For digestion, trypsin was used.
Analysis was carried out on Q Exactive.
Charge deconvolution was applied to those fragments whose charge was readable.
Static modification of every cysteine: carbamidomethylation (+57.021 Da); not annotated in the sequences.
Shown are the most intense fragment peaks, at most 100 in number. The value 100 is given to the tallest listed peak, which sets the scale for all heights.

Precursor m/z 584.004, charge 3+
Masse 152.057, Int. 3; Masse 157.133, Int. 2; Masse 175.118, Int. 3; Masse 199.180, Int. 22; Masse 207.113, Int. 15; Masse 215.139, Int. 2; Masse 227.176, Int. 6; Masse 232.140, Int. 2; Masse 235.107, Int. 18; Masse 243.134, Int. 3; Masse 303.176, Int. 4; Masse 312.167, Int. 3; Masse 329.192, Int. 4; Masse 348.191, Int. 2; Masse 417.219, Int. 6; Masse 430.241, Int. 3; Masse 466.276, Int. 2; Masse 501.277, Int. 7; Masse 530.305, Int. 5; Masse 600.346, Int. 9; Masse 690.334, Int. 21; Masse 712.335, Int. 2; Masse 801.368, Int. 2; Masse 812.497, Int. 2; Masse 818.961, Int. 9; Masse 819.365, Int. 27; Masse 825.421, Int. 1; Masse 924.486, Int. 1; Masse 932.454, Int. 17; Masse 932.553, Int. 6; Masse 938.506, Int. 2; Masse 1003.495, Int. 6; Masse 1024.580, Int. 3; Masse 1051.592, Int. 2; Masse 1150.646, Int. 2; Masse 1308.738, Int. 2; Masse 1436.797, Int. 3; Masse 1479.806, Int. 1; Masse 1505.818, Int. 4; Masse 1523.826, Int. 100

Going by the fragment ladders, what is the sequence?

Precursor record: m/z 584.004 | charge 3+ | neutral mass 1748.990 Da.

y ions in order from the C-terminus, measured from water plus a proton (19.018):
y1 175.118: +156.100 = R
y2 232.140: +57.022 = G
y3 329.192: +97.052 = P
y4 430.241: +101.049 = T
y5 501.277: +71.036 = A
y6 600.346: +99.069 = V
y8 812.497: +212.151 = possibly L/I + V
y10 1024.580: +212.083 = possibly D + P
y12 1308.738: +284.158 = possibly Q + R
y13 1436.797: +128.059 = Q
y14 1523.826: +87.029 = S
MH+ minus the last y ion: 226.17 = a mass that would fit L/I + L/I

b ions read from the N-terminal end; the starting point is a proton (1.007):
b2 227.176: +226.169 = a mass that would fit L/I + L/I
b? 938.506: +711.330 = a gap (residues unknown)
b? 1051.592: +113.086 = L/I

Between the cleavages of b 1051.592 and y 600.346, by the precursor mass: 99.07 = V

Result: [226.169]SQ[284.158][212.083]LVVATPGR, incomplete where a mass is shown. L is written for L/I.

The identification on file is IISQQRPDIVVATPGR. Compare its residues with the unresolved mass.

II accounts for the 226.169 gap (calc. 226.168).
QR accounts for the 284.158 gap (calc. 284.160).
PD accounts for the 212.083 gap (calc. 212.080).
Its calculated mass is 1748.990 Da, and the precursor gives 1748.990.

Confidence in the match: 0.99
Identified fragments: 175.118 -> y1+, 199.180 -> a2+, 207.113 -> y4-NH3++, 227.176 -> b2+, 232.140 -> y2+, 312.167 -> y3-NH3+, 329.192 -> y3+, 430.241 -> y4+, 501.277 -> y5+, 600.346 -> y6+, 812.497 -> y8+, 818.961 -> y15++, 938.506 -> b8+, 1024.580 -> y10+, 1051.592 -> b9+, 1308.738 -> y12+, 1436.797 -> y13+, 1505.818 -> y14-H2O+, 1523.826 -> y14+